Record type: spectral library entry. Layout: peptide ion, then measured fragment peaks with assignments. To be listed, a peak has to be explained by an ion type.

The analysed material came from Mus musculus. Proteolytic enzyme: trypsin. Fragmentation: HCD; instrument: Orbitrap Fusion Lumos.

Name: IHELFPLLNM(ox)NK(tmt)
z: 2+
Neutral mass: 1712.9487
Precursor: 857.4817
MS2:
120.081: 3.2 = imm. F
223.155: 8.7 = a2
230.170: 22.9 = intact tag
251.150: 64.5 = b2
324.228: 3.1 = int PLL
358.213: 2.0 = int LFP
362.182: 23.9 = b3-18
376.276: 12.0 = y1
380.193: 95.7 = b3
438.272: 2.0 = int PLLN
465.282: 5.1 = a4
473.293: 2.0 = y2-17
490.319: 14.1 = y2
493.277: 15.2 = b4
527.261: 10.4 = int HELF
573.356: 15.5 = y3-64
612.350: 4.9 = a5
637.354: 3.8 = y3
640.345: 4.2 = b5
687.399: 26.8 = y4-64
751.397: 5.9 = y4
800.483: 21.9 = y5-64
864.482: 4.3 = y5
913.566: 9.0 = y6-64
1010.619: 100.0 = y7-64
1059.593: 3.1 = b9-18
1074.617: 21.3 = y7
1157.687: 24.9 = y8-64
1221.685: 4.1 = y8
1270.771: 9.1 = y9-64
1334.768: 2.3 = y9
1399.813: 8.9 = y10-64
//
Probability correct: 99%

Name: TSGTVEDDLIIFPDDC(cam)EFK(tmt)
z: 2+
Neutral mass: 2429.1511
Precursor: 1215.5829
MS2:
189.087: 4.3 = b2
201.123: 4.3 = int TV
228.098: 9.9 = b3-18
229.118: 6.0 = int VE
230.170: 19.7 = intact tag
246.108: 4.4 = b3
328.114: 4.2 = int PDD
329.146: 12.7 = b4-18
342.093: 4.3 = int EDD-18
344.145: 7.5 = int VED
347.156: 5.9 = b4
360.104: 7.3 = int EDD
376.276: 21.1 = y1
428.214: 7.9 = b5-18
445.193: 3.8 = int TVED
446.225: 3.8 = b5
457.230: 3.1 = int DDLI
459.172: 2.9 = int VEDD
473.188: 5.8 = int EDDL
523.344: 24.5 = y2
557.257: 3.7 = b6-18
617.188: 4.7 = int PDDC(cam)E
652.387: 10.2 = y3
672.284: 2.9 = b7-18
690.294: 2.7 = b7
764.256: 3.6 = int PDDC(cam)EF
787.310: 7.0 = b8-18
805.322: 6.3 = b8
812.417: 34.8 = y4
900.394: 8.3 = b9-18
918.405: 4.4 = b9
927.444: 27.4 = y5
1025.445: 4.1 = y6-17
1042.472: 7.6 = y6
1121.513: 4.6 = y7-18
1139.524: 100.0 = y7
1268.581: 4.6 = y8-18
1286.592: 59.6 = y8
1399.676: 31.9 = y9
1512.759: 11.0 = y10
//
Probability correct: 99%

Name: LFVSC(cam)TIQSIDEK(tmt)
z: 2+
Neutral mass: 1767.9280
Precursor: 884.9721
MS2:
120.081: 36.6 = imm. F
133.043: 8.1 = imm. C(cam)
216.098: 9.8 = int QS
230.170: 77.4 = intact tag
233.165: 77.8 = a2
247.144: 9.7 = int FV
248.070: 15.0 = int SC(cam)
261.160: 73.7 = b2
331.107: 22.0 = int SC(cam)T-18
334.176: 9.1 = int FVS
349.118: 10.9 = int SC(cam)T
360.228: 11.6 = b3
376.276: 75.2 = y1
487.308: 11.4 = y2-18
505.319: 98.4 = y2
620.345: 78.0 = y3
733.430: 45.1 = y4
802.451: 7.2 = y5-18
820.462: 100.0 = y5
930.510: 25.5 = y6-18
931.494: 51.5 = y6-17
948.520: 66.9 = y6
1061.605: 41.3 = y7
1162.651: 34.6 = y8
1322.684: 22.2 = y9
1409.714: 30.6 = y10
//
Probability correct: 99%

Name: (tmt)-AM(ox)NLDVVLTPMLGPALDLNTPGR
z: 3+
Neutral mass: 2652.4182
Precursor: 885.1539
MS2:
141.102: 5.8 = int PA-28
155.081: 13.7 = int GP
169.097: 7.1 = int PA
175.119: 6.2 = y1
201.105: 16.3 = int PM-28
229.100: 17.8 = int PM
230.170: 27.2 = intact tag
312.166: 7.6 = y3-17
329.193: 19.0 = y3
397.208: 5.3 = int PALD
399.207: 5.0 = int PMLG
498.288: 7.7 = b3-64
544.283: 5.5 = y5
562.285: 13.5 = b3
657.368: 51.3 = y6
675.370: 9.2 = b4
726.398: 49.1 = b5-64
772.395: 20.5 = y7
790.397: 100.0 = b5
825.467: 28.0 = b6-64
861.470: 5.4 = a6
889.465: 94.4 = b6
924.535: 27.3 = b7-64
956.516: 11.4 = y9
988.534: 62.0 = b7
1037.619: 17.2 = b8-64
1053.569: 56.9 = y10
1093.568: 6.2 = y11-17
1101.617: 23.3 = b8
1110.590: 84.4 = y11
1138.666: 8.5 = b9-64
1184.654: 16.3 = b9-18
1202.666: 14.7 = b9
1223.674: 31.1 = y12
1354.713: 9.8 = y13
1433.761: 5.3 = y14-18
1451.767: 70.5 = y14
1552.821: 9.0 = y15
//
Probability correct: 90%

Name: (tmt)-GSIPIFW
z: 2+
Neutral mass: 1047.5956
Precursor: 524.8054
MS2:
120.081: 45.2 = imm. F
159.092: 7.1 = imm. W
183.149: 3.1 = int IP-28
205.097: 23.8 = y1
211.144: 2.5 = int IP
230.170: 2.7 = intact tag
287.192: 2.1 = b1
346.229: 5.7 = a2
352.166: 10.7 = y2
374.224: 25.8 = b2
459.313: 29.5 = a3
469.297: 4.4 = b3-18
487.308: 100.0 = b3
556.365: 1.3 = a4
566.350: 1.1 = b4-18
584.360: 18.4 = b4
669.449: 26.6 = a5
697.444: 32.0 = b5
816.518: 4.6 = a6
844.511: 2.7 = b6
//
Probability correct: 99%

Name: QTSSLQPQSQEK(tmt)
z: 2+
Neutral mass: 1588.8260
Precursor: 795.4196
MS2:
212.103: 4.3 = b2-18
213.087: 3.7 = b2-17
226.119: 3.7 = int QP
230.113: 6.0 = b2
230.170: 9.1 = intact tag
240.098: 2.1 = int QE-18
242.150: 2.9 = int LQ
258.108: 2.7 = int QE
299.135: 2.5 = b3-18
376.276: 15.6 = y1
386.167: 6.2 = b4-18
387.151: 3.9 = b4-17
404.178: 2.0 = b4
473.264: 2.6 = y6^2
489.267: 1.6 = a5
499.252: 4.2 = b5-18
505.319: 12.7 = y2
517.262: 1.6 = b5
528.288: 3.3 = y7-18^2
616.351: 2.8 = y3-17
627.310: 4.8 = b6-18
633.377: 8.3 = y3
702.399: 1.6 = y4-18
720.409: 26.2 = y4
786.416: 2.1 = precursor-18^2
830.457: 1.8 = y5-18
831.441: 4.3 = y5-17
848.468: 7.3 = y5
927.509: 4.2 = y6-18
928.495: 3.3 = y6-17
945.520: 100.0 = y6
1055.568: 4.3 = y7-18
1056.552: 11.3 = y7-17
1073.579: 4.6 = y7
1186.663: 3.1 = y8
1273.695: 2.2 = y9
1360.726: 2.5 = y10
//
Probability correct: 99%